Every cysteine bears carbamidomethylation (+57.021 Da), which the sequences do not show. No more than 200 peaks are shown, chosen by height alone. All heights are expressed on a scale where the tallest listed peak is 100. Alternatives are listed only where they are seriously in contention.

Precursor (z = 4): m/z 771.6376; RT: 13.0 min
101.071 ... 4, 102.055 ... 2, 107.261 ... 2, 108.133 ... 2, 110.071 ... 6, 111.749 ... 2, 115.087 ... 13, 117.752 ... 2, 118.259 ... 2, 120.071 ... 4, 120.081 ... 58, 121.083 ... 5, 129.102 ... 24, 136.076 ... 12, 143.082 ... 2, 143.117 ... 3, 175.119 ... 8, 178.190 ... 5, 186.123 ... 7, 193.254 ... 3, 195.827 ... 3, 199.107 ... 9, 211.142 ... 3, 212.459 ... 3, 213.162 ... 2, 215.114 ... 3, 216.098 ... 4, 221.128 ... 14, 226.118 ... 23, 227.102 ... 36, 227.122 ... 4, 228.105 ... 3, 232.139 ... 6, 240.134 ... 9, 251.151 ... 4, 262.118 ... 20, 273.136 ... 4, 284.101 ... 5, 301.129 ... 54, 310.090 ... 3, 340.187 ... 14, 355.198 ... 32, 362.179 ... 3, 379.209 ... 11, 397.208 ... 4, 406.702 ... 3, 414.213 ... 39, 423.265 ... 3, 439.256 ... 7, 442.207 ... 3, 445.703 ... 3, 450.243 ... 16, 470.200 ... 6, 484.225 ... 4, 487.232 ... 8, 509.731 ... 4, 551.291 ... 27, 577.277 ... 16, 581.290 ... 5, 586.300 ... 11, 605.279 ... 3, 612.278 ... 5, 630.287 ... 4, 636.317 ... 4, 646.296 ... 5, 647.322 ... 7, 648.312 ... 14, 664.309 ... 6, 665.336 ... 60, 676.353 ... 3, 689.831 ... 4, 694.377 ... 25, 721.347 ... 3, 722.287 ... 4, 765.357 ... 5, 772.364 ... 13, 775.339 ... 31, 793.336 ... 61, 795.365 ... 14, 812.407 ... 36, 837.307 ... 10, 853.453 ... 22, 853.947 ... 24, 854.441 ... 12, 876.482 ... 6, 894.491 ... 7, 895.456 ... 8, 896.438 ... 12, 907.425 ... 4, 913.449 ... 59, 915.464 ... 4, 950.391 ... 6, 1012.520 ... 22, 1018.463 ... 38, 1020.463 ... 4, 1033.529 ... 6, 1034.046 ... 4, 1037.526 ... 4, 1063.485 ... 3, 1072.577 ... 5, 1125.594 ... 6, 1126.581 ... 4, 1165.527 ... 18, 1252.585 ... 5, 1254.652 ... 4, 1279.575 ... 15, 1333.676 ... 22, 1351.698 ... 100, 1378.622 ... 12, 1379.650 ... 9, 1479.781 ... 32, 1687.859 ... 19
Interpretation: YHLYSEPQFNVPEKPELVTFNTAFGR (confidence 99%)
Chemical formula: C144H207N35O41; Monoisotopic mass: 3082.5189 Da; Precursor mass error: +0.8 ppm; Bond coverage: 23 of 25; Residues whose order the peaks leave open: Y1-H2, P12-E13
Peak assignments: 175.119 y1 +R, 232.139 y2 +G, 379.209 y3 +F, 450.243 y4 +A, 551.291 y5 +T, 665.336 y6 +N, 812.407 y7 +F, 406.702 y7++, 913.449 y8 +T, 1012.520 y9 +V, 1125.594 y10 +L, 1254.652 y11 +E, 1351.698 y12 +P, 676.353 y12++, 1479.781 y13 +K, 853.453 y15++ +PE, 1033.529 y18++ +FNV, 301.129 b2 +YH, 414.213 b3 +L, 577.277 b4 +Y, 664.309 b5 +S, 793.336 b6 +E, 445.703 b7++ +P, 1018.463 b8 +Q, 509.731 b8++, 1165.527 b9 +F, 1279.575 b10 +N, 1378.622 b11 +V, 689.831 b11++, 915.464 b15++, 215.114 y2-NH3, 362.179 y3-NH3, 647.322 y6-H2O, 648.312 y6-NH3, 795.365 y7-NH3, 895.456 y8-H2O, 896.438 y8-NH3, 1333.676 y12-H2O, 1687.859 y15-H2O, 646.296 b5-H2O, 775.339 b6-H2O, 273.136 a2, 636.317 a5, 765.357 a6, 199.107 int. EP-CO, 216.098 int. NT, 226.118 int. PQ, 227.102 int. EP, 251.151 int. HL, 262.118 int. FN, 340.187 int. PEL, 355.198 int. PEK, 439.256 int. PELV, 487.232 int. PQFN, 581.290 int. PEKPE, 586.300 int. PQFNV, 694.377 int. PEKPEL, 101.071 imm. Q, 102.055 imm. E, 110.071 imm. H, 120.081 imm. F, 136.076 imm. Y, 121.083 imm. F iso1, 227.122 int. PQ iso1, 228.105 int. EP iso1, 853.947 y15++ iso1

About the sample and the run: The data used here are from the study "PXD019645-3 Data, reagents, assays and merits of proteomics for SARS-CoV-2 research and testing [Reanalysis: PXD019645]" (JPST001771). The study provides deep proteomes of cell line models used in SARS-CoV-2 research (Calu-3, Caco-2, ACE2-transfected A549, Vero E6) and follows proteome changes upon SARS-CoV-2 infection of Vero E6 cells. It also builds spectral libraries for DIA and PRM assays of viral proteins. Recorded for this sample: material: cells. The peptides come from proteins digested with trypsin. Run on Orbitrap Fusion Lumos.